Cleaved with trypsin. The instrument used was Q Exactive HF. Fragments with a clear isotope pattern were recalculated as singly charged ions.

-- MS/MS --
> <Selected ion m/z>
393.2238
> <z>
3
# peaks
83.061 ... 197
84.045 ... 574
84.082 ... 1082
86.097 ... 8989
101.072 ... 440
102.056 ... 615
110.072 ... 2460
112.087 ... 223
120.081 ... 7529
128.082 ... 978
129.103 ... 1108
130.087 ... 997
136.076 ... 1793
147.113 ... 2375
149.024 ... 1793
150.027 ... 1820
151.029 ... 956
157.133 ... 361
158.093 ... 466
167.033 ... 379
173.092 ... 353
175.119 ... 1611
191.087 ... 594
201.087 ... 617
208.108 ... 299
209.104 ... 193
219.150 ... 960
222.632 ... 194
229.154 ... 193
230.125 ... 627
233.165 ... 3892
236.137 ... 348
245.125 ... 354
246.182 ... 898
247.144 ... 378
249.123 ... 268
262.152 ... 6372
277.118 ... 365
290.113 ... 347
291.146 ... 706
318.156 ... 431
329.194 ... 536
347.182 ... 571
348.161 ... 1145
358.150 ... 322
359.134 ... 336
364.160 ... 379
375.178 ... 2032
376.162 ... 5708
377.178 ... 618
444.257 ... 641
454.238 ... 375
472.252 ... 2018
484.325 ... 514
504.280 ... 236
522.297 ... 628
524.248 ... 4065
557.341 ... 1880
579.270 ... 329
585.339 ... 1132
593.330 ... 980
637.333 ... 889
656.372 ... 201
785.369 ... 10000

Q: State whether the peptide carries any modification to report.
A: No.

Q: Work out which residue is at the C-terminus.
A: K, lysine.

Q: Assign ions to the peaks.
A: 147.11 y1+ +K; 246.18 y2+ +V; 522.30 y4+ +EF; 593.33 y5+ +A; 472.25 b4+; 585.34 b5+ +L; 656.37 b6+ +A; 129.10 y1-H2O+; 130.09 y1-NH3+; 229.15 y2-NH3+; 504.28 y4-H2O+; 454.24 b4-H2O+; 444.26 a4+; 557.34 a5+; 84.05 immonium E-H2O; 84.08 immonium K-NH3; 86.10 immonium L/I; 102.06 immonium E; 112.09 immonium R-NH3; 120.08 immonium F

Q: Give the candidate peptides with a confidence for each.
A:
1) LRDSLAEFVK - confident, 99%